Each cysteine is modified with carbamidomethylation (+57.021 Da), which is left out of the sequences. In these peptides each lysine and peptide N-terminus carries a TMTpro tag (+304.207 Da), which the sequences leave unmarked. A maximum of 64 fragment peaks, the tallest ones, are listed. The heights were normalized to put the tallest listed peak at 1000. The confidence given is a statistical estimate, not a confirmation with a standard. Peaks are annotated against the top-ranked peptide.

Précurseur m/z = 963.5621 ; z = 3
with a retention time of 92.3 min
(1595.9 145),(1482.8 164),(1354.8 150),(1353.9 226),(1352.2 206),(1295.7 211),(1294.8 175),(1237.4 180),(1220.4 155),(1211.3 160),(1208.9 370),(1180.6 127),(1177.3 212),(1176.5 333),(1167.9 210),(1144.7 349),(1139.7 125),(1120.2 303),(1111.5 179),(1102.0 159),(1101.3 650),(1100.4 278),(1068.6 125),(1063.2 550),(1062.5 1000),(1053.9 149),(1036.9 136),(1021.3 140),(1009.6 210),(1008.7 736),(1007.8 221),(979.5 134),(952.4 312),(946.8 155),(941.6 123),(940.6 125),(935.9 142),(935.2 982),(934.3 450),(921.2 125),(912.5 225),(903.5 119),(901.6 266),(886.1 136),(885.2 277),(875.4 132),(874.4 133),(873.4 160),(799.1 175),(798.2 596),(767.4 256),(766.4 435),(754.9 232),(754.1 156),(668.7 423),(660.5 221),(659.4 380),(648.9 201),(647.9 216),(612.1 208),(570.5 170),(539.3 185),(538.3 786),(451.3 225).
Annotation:
451.3 → y1
538.3 → y2
539.3 → y2 isotope
647.9 → y9++
659.4 → b3
668.7 → b10-H2O++
766.4 → y4
767.4 → y4 isotope
798.2 → b12++
940.6 → b6
979.5 → y6
1062.5 → b17++
1068.6 → b7
1139.7 → b8
1176.5 → b19++
1180.6 → y8
1294.8 → y9
1353.9 → b10
1354.8 → b10 isotope
Peptide: QLLPALQATLQLNNSNVDISK
ID confidence: near certain, 99%
PTMs: only the fixed ones
Elemental formula: C115[13C]14H220N30[15N]4O39
Theoretical neutral mass: 2887.6628 Da
Error: +0.6 ppm
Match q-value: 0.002
Source protein: WW domain-containing adapter protein with coiled-coil (WAC, Q9BTA9)
Protein positions: 365-385
Organism: Homo sapiens
Residues the ladder does not order: Q1-L3, P4-L6, T9-L10, Q11-L12, N14-S15, N16-V17, D18-I19

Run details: This sample is of Homo sapiens origin. Conditions of this sample: material: retina (macular punch inferior to fovea); mixed in multiplex: post-mortem interval 12 h and 18 h, 7 donors; fraction: high pH fraction 35% acetonitrile. enzyme=trypsin. The fragmentation method was CID, and the measurements were made on Orbitrap Eclipse. Fragment masses are of low resolution, good to about 0.5 m/z.